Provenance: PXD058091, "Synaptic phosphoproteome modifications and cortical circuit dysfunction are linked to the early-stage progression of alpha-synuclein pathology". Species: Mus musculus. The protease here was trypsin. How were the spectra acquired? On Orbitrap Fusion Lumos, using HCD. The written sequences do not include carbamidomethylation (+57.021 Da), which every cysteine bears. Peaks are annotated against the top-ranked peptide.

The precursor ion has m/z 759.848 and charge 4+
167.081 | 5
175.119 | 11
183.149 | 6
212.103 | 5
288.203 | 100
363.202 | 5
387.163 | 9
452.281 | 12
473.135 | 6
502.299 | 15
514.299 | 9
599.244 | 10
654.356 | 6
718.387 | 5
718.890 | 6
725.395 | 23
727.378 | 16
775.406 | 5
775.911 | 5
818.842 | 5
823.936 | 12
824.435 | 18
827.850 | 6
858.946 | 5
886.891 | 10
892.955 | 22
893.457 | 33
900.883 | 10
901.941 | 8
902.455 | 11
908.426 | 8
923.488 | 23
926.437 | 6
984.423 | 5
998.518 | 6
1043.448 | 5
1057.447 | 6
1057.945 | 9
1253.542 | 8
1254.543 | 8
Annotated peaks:
* 175.119 = y1
* 288.203 = y2
* 514.299 = y4
* 725.395 = y6
* 363.202 = y6^2+
* 923.488 = y8
* 387.163 = b3
* 599.244 = b5
* 900.883 = b15^2+
* 1057.447 = b18^2+
* 818.842 = b14-NH3^2+
* 1253.542 = b22-NH3^2+
* 212.103 = int PN
* 1057.945 = b18^2+ M+1
Possible identities:
- DRDPDHSQDREQSSFPSEPTPNPELR, 90%
Modified residues: none; Formula: C125H190N40O49; Explained intensity: 49%; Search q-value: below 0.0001; Protein match: Cdc42 effector protein 1 (Cdc42ep1, Q91W92); Protein positions: 178-203; Precursor neutral mass: 3035.363 Da; Residues whose order the peaks leave open: D1-D3, P4-D5, H6-F15, P16-E18, P19-T20, P21-N22, P23-E24